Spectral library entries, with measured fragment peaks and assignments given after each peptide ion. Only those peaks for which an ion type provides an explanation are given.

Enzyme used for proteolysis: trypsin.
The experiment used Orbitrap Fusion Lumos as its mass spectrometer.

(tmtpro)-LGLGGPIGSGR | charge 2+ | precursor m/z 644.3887
215.114 14 y2-NH3
302.145 8 y3-NH3
305.214 34 cleaved tag
319.172 9 y3
359.167 24 y4-NH3
376.193 24 y4
390.303 41 a1
418.298 100 b1
475.321 35 b2
569.305 10 y6-NH3
586.330 14 y6
588.404 24 b3
700.373 41 y8
702.447 75 b5
813.458 14 y9
870.478 57 y10
884.589 10 a7
912.586 19 b7
How sure: 0.99

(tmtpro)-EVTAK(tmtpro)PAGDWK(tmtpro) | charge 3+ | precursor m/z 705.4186
305.214 48 cleaved tag
341.145 6 internal PAGD
406.260 17 a1
434.256 59 b1
451.320 56 y1
480.272 6 y6-H2O^2
505.331 9 a2
533.325 38 b2
569.359 83 b5^2
634.372 37 b3
637.399 100 y2
653.405 13 b7^2
687.400 10 b4-H2O
739.427 57 b9^2
739.928 60 b9^2 M+1
791.467 15 y9^2
809.446 34 y4
832.470 8 b10^2
841.001 12 y10^2
880.481 18 y5
1137.711 20 b5
1477.853 9 b9
How sure: 0.99

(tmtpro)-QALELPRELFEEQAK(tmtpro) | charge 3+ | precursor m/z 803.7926
305.214 45 cleaved tag
405.280 14 a1
433.273 100 b1
451.319 95 y1
476.316 13 a2
504.310 30 b2
522.356 78 y2
556.839 23 b7^2
612.848 17 b8-NH3^2
617.393 35 b3
621.361 15 b8^2
650.416 29 y3
746.436 99 b4
775.928 32 y10^2
779.456 46 y4
798.121 34 parent-NH3^3
832.468 62 y11^2
859.519 89 b5
880.479 33 b12^2
908.495 17 y5
980.030 27 b14^2
989.048 40 y14^2
989.550 70 y14^2 M+1
How sure: 0.99

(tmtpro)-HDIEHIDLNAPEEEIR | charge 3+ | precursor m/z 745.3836
110.071 59 H immonium
175.119 58 y1
279.153 28 b2^2
305.214 23 cleaved tag
459.741 14 b5-H2O^2
468.744 75 b5^2
557.301 51 b2
582.801 100 b7^2
639.348 21 b8^2
670.392 52 b3
696.370 19 b9^2
696.867 20 b9^2 M+1
772.381 51 y6
799.428 98 b4
843.417 23 y7
957.461 32 y8
1070.544 32 y9
1185.573 48 y10
1298.663 32 y11
How sure: 0.99